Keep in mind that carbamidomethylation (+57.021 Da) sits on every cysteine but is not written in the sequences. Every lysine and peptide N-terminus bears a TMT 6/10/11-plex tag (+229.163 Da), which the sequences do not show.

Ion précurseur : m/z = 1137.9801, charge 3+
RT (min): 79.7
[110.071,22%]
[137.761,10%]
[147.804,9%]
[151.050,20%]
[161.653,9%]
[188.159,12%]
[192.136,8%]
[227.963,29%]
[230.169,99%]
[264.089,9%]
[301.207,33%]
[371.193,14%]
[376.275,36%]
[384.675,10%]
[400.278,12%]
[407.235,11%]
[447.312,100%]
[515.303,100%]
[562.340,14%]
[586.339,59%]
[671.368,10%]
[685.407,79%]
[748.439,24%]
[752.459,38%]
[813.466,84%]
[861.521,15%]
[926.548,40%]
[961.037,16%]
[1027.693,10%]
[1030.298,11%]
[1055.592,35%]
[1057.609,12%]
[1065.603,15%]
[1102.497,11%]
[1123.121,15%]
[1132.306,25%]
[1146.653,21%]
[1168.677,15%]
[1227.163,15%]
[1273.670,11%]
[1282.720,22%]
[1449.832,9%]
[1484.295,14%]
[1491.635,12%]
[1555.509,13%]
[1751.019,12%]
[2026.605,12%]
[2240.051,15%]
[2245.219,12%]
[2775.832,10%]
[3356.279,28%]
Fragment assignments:
- y1 +K, 376.275
- y2 +A, 447.312
- y3 +D, 562.340
- y5 +SV, 748.439
- y6 +I, 861.521
- y9 +GEV, 1146.653
- y10++ +K, 752.459
- y16++, 1065.603
- b1 +A, 301.207
- b2 +V, 400.278
- b3 +D, 515.303
- b4 +A, 586.339
- b5 +V, 685.407
- b6 +Q, 813.466
- b7 +I, 926.548
- b8 +E, 1055.592
- b9 +I, 1168.677
- b10 +N, 1282.720
- parent-NH3+++, 1132.306
- int(QIE), 371.193
- cleaved tag, 230.169
Peptide call: AVDAVQIEINPLAETDKGEVISVDAK (prob. 0.99)
Modified residues: only the fixed ones; Formula: C142[13C]12H258N33[15N]3O49; Monoisotopic mass: 3410.9117 Da; Bond coverage: 17 of 25; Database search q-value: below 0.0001

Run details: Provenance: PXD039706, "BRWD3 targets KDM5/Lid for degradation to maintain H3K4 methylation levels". Species: Drosophila melanogaster. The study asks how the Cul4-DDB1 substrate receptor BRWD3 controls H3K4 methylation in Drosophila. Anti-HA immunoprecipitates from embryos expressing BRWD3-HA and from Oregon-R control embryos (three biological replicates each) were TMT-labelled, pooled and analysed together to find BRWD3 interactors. Conditions of this sample: material: embryos; time: 18-24 h after egg laying; extract: anti-HA immunoprecipitation; mixed conditions: BRWD3-HA IP and Oregon-R control IP, 3 replicates each. Proteins were digested with trypsin. Acquisition: HCD on Orbitrap Fusion.